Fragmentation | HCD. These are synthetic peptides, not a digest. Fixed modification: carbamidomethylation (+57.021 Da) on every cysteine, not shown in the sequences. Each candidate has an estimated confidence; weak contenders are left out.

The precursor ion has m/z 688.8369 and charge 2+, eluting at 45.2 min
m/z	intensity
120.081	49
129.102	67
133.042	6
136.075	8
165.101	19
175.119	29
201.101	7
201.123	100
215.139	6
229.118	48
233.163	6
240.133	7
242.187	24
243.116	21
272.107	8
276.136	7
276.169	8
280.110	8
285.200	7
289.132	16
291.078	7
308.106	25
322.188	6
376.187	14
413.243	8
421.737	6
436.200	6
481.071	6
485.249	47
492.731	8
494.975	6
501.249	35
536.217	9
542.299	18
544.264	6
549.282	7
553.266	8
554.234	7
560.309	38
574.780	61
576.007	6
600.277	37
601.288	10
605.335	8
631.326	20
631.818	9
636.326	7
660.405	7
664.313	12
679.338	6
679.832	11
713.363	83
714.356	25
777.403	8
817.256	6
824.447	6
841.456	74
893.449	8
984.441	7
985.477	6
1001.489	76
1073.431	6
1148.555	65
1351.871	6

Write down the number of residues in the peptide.
It contains 10 residues.

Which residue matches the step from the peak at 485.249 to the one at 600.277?
It works out to 115.028, which fits aspartate (D) (residue mass 115.027).

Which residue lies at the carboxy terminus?
Arginine, R.

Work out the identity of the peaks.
{"175.12": "y1", "322.19": "y2", "485.25": "y3", "600.28": "y4", "713.36": "y5", "841.46": "y6", "1001.49": "y7", "501.25": "y7^2", "1148.56": "y8", "574.78": "y8^2", "631.33": "y9^2", "229.12": "b2", "376.19": "b3", "536.22": "b4", "664.31": "b5", "777.40": "b6", "492.73": "y7-NH3^2", "201.12": "a2", "679.83": "prec-H2O^2", "242.19": "internal KL", "280.11": "internal FC-CO", "289.13": "internal CK", "308.11": "internal FC", "436.20": "internal FCK", "549.28": "internal IFCK", "120.08": "immonium F", "133.04": "immonium C(cam)", "136.08": "immonium Y"}

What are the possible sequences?
DIFCKLDYFR
Assignment confidence: high

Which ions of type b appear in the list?
b2, b3, b4, b5 and b6.